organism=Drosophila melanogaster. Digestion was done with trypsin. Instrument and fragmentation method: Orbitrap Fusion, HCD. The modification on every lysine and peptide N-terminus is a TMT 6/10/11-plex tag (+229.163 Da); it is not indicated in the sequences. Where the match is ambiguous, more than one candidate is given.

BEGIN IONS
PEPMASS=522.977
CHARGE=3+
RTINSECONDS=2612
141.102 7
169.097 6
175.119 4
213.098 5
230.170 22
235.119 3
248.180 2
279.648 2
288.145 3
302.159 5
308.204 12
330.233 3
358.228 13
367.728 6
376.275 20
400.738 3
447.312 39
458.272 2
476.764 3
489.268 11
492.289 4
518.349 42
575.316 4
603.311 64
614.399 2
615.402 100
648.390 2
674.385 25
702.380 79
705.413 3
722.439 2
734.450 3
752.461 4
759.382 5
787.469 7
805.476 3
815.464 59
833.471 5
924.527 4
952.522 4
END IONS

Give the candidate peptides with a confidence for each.
* QMNVLHPAAK	secure

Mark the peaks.
- y4, 615.402
- b4, 702.380
- b3, 603.311
- b5, 815.464
- y3, 518.349
- y2, 447.312
- a4, 674.385
- intact tag, 230.170
- y1, 376.275
- b1, 358.228
- y4++, 308.204
- b2, 489.268
- a5, 787.469
- int PA-CO, 141.102
- int PA, 169.097
- a3, 575.316
- y5, 752.461
- b6, 952.522
- a6, 924.527
- int HP, 235.119
- a1, 330.233
- b6++, 476.764

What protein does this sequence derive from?
T-complex protein 1 subunit delta (CCT4, Q9VK69), residues 73 to 82.

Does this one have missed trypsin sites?
Zero missed sites.

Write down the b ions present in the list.
b1, b2, b3, b4, b5 and b6.

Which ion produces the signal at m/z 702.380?
For m/z 702.380, the assignment is b4: the first 4 residues (QMNV), charge 1+.